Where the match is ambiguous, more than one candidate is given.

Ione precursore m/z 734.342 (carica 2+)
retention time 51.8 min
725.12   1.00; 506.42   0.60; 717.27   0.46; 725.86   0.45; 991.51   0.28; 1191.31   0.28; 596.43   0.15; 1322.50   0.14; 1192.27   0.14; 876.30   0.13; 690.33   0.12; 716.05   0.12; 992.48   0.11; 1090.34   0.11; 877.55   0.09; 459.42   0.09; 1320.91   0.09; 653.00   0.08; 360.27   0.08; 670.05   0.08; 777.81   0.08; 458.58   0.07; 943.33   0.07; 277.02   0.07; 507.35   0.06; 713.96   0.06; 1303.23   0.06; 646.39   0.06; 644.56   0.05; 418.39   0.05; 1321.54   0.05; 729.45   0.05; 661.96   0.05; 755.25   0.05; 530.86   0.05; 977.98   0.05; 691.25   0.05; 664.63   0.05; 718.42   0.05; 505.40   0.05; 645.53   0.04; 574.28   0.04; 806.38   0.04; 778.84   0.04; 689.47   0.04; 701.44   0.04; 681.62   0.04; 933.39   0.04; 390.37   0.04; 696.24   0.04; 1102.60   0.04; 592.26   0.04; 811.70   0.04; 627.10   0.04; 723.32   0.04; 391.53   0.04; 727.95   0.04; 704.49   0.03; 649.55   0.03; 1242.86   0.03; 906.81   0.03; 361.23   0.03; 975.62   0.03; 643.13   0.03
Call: YLTVDADNADGWK (firm, 99%)
Elemental formula: C65H94N16O23; Theoretical neutral mass: 1466.6678 Da; Intensity explained: 41%; Bonds covered: 7 of 12; Measured neutral mass: 1466.669 Da
Fragment annotation:
- y6, 690.33
- y8, 876.30
- y9, 991.51
- y10, 1090.34
- y11, 1191.31
- y11²⁺, 596.43
- y12²⁺, 653.00
- b2, 277.02
- b5, 592.26
- b12, 1321.54
- b3-H2O, 360.27
- b5-H2O, 574.28
- parent-H2O²⁺, 725.12
- y6 13C, 691.25
- y9 13C, 992.48
- y11 13C, 1192.27

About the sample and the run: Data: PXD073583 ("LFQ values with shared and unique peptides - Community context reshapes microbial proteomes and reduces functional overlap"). The sample: medium: YCFA medium. Digestion protease: trypsin. MS2 fragmentation method: CID. Fragments were measured at unit resolution, so match them within 0.5 m/z.